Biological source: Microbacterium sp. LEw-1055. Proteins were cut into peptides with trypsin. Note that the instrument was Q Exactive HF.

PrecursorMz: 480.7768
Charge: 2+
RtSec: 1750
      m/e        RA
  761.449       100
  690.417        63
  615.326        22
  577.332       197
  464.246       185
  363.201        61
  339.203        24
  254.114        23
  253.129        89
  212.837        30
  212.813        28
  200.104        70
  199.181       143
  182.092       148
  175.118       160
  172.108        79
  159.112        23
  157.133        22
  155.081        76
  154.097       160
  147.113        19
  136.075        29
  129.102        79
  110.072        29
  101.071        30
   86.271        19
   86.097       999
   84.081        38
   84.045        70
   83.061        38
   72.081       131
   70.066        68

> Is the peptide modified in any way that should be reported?
The answer is no.

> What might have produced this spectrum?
{"QAALLTSTR": "98%"}

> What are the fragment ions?
175.118 [y1]; 363.201 [y3]; 464.246 [y4]; 577.332 [y5]; 690.417 [y6]; 761.449 [y7]; 200.104 [b2]; 182.092 [b2-H2O]; 253.129 [b3-H2O]; 254.114 [b3-NH3]; 101.071 [a1]; 172.108 [a2]; 84.045 [imm(Q-NH3)]; 86.097 [imm(L/I)]

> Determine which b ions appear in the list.
b2.

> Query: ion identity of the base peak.
m/z 86.097 is due to imm(L/I), that is, the immonium ion of leucine or isoleucine.